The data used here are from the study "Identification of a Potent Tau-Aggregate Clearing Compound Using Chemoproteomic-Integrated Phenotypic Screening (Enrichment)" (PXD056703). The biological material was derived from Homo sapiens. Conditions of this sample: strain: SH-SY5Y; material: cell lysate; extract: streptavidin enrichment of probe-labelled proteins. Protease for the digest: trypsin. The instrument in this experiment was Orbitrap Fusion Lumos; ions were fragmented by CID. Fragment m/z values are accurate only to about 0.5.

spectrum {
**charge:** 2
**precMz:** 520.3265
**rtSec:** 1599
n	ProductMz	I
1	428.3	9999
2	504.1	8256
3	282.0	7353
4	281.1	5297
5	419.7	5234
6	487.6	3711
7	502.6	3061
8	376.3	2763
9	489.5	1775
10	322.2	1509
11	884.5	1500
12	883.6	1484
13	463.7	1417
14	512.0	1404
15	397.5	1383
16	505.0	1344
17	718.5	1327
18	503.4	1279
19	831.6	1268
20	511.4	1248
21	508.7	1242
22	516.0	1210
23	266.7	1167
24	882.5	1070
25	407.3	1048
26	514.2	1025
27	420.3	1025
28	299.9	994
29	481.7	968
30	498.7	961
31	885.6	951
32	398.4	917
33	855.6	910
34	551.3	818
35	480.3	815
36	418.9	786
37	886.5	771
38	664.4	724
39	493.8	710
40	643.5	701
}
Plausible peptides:
  AHLGTALK(+229.16)	firm
PTMs: a TMT 6/10/11-plex tag on K8
Molecular formula: C44[13C]4H83N12[15N]O12
Backbone bonds with an ion: 5 of 7
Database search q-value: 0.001
Organism: Homo sapiens
Neutral mass: 1038.638 Da
Assigned peaks:
ion	m/z
b3	322.2
y1	376.3
b5	480.3
y2	489.5
prec-H2O++	511.4
b6	551.3
y4-H2O	643.5
b7	664.4
y5	718.5
y6	831.6